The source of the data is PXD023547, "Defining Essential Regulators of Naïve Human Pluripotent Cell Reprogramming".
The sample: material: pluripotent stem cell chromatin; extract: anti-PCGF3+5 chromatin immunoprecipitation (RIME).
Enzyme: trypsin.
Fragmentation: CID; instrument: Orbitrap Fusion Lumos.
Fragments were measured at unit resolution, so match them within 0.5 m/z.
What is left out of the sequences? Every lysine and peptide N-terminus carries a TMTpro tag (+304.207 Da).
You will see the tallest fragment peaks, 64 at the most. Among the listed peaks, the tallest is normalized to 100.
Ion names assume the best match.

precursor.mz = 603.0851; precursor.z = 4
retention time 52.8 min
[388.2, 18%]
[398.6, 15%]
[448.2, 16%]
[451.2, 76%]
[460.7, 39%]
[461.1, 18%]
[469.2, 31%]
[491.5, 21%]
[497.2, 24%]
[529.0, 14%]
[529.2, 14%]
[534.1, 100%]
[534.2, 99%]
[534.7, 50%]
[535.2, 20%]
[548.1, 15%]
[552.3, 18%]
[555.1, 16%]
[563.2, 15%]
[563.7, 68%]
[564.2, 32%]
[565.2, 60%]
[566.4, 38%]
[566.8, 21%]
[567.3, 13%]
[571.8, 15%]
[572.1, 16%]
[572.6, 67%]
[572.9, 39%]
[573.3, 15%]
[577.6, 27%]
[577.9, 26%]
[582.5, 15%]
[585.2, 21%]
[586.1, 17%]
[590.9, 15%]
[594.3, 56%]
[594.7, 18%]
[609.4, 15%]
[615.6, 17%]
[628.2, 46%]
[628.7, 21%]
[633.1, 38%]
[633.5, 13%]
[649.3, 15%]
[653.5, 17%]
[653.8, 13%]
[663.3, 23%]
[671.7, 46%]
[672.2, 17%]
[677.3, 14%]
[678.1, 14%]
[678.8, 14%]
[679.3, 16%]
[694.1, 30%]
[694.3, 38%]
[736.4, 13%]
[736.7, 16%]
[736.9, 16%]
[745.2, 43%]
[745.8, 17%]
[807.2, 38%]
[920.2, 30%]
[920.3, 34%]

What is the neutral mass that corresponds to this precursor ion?
Mass (neutral) 2408.311 Da, computed as (m/z − 1.00728) × 4.

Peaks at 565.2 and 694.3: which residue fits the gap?
Observed difference: 129.1. Matching residue: glutamate (E). Residue mass: 129.0.

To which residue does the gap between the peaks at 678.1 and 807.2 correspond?
They sit 129.1 apart, and that matches glutamate (E) (residue mass 129.0).

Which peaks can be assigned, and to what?
y1 at 451.2 | b6(2+) at 534.1 | y2 at 565.2 | b7(2+) at 577.6 | y6(2+) at 671.7 | b3 at 678.1 | y3 at 694.3 | y7(2+) at 745.2 | b4 at 807.2 | b5 at 920.3

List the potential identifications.
LMEEIM[Oxidation]SEKENK (secure, 99%)